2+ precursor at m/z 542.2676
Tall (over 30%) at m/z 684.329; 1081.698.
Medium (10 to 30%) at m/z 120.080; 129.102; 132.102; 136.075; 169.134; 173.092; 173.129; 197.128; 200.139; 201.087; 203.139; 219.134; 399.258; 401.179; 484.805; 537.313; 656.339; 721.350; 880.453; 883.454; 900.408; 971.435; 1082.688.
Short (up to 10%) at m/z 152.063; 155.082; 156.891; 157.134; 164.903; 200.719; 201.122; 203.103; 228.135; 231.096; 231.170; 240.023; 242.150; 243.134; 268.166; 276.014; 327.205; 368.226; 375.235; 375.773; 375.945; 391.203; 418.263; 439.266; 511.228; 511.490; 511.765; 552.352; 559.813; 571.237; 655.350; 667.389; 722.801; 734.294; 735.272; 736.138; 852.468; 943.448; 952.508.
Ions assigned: 132.102 y1 | 173.092 a2 | 201.087 b2 | 368.226 y3 | 439.266 y4 | 552.352 y5 | 883.454 y8
Candidate: AESEDLAVHL [0.90]
Molecular formula: C46H74N12O18; Calculated mass: 1082.5244 Da; Precursor neutral mass: 1082.521 Da; Residues the ladder does not order: A1-E2, S3-D5, V8-H9

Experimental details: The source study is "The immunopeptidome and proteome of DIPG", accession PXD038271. The sample originates from Homo sapiens. The peptides under study were measured in the absence of a protease digestion step.